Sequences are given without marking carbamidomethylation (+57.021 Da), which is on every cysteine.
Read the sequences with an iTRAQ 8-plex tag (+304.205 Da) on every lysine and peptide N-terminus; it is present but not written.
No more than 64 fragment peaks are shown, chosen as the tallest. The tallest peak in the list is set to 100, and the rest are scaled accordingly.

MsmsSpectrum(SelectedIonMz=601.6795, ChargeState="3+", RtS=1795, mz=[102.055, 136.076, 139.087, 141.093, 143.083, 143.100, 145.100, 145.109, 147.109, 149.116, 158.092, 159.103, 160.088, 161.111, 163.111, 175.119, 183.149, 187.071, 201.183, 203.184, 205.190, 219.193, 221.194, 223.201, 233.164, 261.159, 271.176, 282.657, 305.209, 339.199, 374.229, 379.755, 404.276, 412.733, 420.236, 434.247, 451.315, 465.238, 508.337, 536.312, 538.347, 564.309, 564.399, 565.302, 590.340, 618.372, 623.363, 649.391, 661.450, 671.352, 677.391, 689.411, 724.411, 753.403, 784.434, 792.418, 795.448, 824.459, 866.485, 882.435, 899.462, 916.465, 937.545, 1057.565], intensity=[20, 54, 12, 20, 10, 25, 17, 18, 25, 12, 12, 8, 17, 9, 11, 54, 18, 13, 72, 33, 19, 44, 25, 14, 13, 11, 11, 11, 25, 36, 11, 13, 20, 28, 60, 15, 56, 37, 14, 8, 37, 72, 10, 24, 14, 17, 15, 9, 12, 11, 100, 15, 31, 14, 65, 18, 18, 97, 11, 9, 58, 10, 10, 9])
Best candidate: CVIFIAAGESK 99%
Mass error: -3.0 ppm
From protein: 6-phosphogluconolactonase (pgl, B0JSQ3)
Protein positions: 188-198
Taxon: Microcystis aeruginosa
Precursor neutral mass: 1802.017 Da
Order not shown by the fragments: G8-E9
Peak annotations:
b3: 677.391
b4: 824.459
b2: 564.309
y1: 451.315
b1: 465.238
y2: 538.347
y4: 724.411
cleaved tag: 305.209
imm(E): 102.055
y5: 795.448
y6: 866.485
b5: 937.545
a3: 649.391
a2: 536.312

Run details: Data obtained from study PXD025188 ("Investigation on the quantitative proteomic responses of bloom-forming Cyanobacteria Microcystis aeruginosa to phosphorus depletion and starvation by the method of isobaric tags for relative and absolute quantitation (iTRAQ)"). Sample organism: Microcystis aeruginosa. The study asks how phosphorus limitation changes the proteome of the bloom-forming cyanobacterium Microcystis aeruginosa FACHB-905 and its microcystin production. Cultures were grown for 7 days at 5.4, 0.054 or 0 mg/L phosphorus, and biological replicates were combined in one 8-plex iTRAQ experiment. The runs are the 15 SCX fractions of that single labelled mixture. Recorded for this sample: strain: FACHB-905; material: cells; medium: BG-11 with varied phosphorus; time: 7 days; mixed conditions: phosphorus 5.4 mg/L (2 replicates), 0.054 mg/L (3 replicates), 0 mg/L (3 replicates); fraction: SCX fraction 5. The enzyme used for digestion was trypsin. The spectra come from Q Exactive HF, and fragmentation was by HCD.